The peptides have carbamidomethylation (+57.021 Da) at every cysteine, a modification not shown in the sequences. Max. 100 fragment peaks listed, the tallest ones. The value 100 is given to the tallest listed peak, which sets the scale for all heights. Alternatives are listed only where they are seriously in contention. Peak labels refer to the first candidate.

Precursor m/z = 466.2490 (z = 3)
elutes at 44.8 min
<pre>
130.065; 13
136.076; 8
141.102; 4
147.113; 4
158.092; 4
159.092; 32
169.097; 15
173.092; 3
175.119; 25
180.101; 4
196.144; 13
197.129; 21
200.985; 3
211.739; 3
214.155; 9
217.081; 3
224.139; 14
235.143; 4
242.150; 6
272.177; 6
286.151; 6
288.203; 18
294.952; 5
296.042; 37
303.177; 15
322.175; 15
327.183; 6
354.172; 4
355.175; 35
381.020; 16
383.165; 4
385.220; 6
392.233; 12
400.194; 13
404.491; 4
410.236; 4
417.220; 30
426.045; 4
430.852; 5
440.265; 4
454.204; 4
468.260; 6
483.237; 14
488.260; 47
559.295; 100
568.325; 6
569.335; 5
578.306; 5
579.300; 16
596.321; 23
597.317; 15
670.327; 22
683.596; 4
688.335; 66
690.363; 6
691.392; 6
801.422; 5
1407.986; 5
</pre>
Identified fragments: {"y1 +R": 175.119, "y2 +Q": 303.177, "y3 +N": 417.220, "y4 +A": 488.260, "y5 +A": 559.295, "y6 +E": 688.335, "y7 +I": 801.422, "y10 2+ +PAW": 578.306, "b2 +QL": 242.150, "b4 +PA": 410.236, "b5 +W": 596.321, "y1-NH3": 158.092, "y2-NH3": 286.151, "y3-NH3": 400.194, "y6-H2O": 670.327, "b2-H2O": 224.139, "b3-NH3": 322.175, "b4-H2O": 392.233, "b5-NH3": 579.300, "b6-H2O": 691.392, "a2": 214.155, "a5": 568.325, "int(PA-CO)": 141.102, "int(PA)": 169.097, "int(PAW)": 355.175, "int(LPAW)": 468.260, "imm(W)": 159.092}
Candidate sequences:
* QLPAWIEAANQR (confidence 99%)
Molecular formula: C62H97N19O18
Mass error: -0.5 ppm
Backbone bonds with an ion: 9 of 11
Observed mass: 1395.725 Da
Residues whose order the peaks leave open: Q1-L2, P3-A4

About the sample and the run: Taxonomy: Homo sapiens. Digestion protease: trypsin. Ion dissociation was performed by HCD.